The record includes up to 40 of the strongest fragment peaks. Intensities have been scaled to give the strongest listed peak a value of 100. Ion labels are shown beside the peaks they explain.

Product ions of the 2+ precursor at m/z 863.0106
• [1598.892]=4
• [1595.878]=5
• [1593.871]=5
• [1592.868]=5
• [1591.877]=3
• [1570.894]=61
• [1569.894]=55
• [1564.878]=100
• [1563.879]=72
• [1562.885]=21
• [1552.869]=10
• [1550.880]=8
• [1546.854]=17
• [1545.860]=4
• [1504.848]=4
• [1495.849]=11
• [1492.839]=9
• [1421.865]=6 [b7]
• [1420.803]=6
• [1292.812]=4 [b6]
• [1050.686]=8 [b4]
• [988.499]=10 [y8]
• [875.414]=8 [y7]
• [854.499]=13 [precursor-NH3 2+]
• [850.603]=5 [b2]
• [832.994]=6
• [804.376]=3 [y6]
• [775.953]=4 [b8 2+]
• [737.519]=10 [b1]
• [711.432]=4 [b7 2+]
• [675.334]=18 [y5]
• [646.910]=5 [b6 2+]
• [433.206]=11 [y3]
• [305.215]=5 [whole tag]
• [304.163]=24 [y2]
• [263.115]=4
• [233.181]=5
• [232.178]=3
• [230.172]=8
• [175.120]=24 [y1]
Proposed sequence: [+304.2071]-K[+304.2071]IAELEEER
ID confidence: firm
Mods: a TMTpro tag on the N-terminus and a TMTpro tag on K1; Error: +5.9 ppm; Bonds covered: 7 of 8; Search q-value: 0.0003; Protein match: Microtubule-associated protein 1B (Map1b, P14873); Residues: 327-335; Species: Mus musculus; Observed mass: 1724.007 Da; Order taken from the database: L5-E6

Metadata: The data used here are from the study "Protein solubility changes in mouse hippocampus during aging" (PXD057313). The sample originates from Mus musculus. Sample details: run type: fraction series; material: hippocampus; fraction: 40. Enzyme: trypsin. Instrument: Orbitrap Exploris 480, HCD.